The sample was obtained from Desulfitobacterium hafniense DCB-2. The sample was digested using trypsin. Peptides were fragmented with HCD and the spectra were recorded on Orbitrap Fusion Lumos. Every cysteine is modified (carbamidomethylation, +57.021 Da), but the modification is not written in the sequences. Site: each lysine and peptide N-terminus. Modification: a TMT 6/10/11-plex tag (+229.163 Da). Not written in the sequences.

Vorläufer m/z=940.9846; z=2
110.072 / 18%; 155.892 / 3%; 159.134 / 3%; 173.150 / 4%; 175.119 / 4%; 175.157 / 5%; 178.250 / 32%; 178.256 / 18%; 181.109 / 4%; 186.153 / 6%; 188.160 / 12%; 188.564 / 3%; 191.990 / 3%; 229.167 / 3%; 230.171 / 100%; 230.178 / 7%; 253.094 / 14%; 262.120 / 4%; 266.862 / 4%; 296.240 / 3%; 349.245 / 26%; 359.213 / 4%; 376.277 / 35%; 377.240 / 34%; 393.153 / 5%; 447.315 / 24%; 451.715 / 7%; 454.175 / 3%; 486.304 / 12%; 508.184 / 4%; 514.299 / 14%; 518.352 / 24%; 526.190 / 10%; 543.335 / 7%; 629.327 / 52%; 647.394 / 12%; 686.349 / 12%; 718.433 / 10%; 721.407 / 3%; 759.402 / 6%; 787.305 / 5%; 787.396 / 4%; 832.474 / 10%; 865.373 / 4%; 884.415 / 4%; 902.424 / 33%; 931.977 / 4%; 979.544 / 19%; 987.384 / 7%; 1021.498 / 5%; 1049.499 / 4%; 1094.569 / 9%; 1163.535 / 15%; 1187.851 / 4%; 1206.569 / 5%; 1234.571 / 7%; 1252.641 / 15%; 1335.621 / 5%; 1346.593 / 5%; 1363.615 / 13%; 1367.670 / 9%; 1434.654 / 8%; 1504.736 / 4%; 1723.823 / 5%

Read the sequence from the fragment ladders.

Precursor at m/z 940.9846 and 2+, hence neutral mass 1879.955 Da.

y series, reading in from the C-terminus, initial value water plus a proton (19.018):
y1 376.277: +357.259 = K(+229.16)
y2 447.315: +71.038 = A
y3 518.352: +71.037 = A
y4 647.394: +129.042 = E
y5 718.433: +71.039 = A
y6 832.474: +114.041 = N
y7 979.544: +147.070 = F
y8 1094.569: +115.025 = D
y10 1252.641: +158.072 = possibly A + S, or G + T (order not shown)
y11 1367.670: +115.029 = D
y12 1504.736: +137.066 = H
MH+ exceeds the last y ion by 376.23, corresponding to F with the terminal +229.16

b series from the N-terminal end, starting value H+ (1.007):
b1 377.240: +376.233 = F with the terminal +229.16
b2 514.299: +137.059 = H
b3 629.327: +115.028 = D
b4 686.349: +57.022 = G
b5 787.396: +101.047 = T
b6 902.424: +115.028 = D
b7 1049.499: +147.075 = F
b8 1163.535: +114.036 = N
b9 1234.571: +71.036 = A
b10 1363.615: +129.044 = E
b11 1434.654: +71.039 = A
Spacing between the final b ion and MH+ minus water: 428.30 = possibly A + K(+229.16) (order not shown)

Record: peptide FHDGTDFNAEAAK, matched; mass 1879.947 Da, calculated.

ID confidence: 99%
Fragment assignments: {"y1": 376.277, "y2": 447.315, "y3": 518.352, "y4": 647.394, "y5": 718.433, "y6": 832.474, "y7": 979.544, "y8": 1094.569, "y10": 1252.641, "y11": 1367.670, "y12": 1504.736, "b1": 377.240, "b2": 514.299, "b3": 629.327, "b4": 686.349, "b5": 787.396, "b6": 902.424, "b6^2": 451.715, "b7": 1049.499, "b8": 1163.535, "b9": 1234.571, "b10": 1363.615, "b11": 1434.654, "b6-18": 884.415, "b10-17": 1346.593, "a1": 349.245, "a2": 486.304, "a5": 759.402, "a7": 1021.498, "a10": 1335.621, "p-18^2": 931.977, "int HD": 253.094, "int FN": 262.120, "Imm-H": 110.072, "intact tag": 230.171}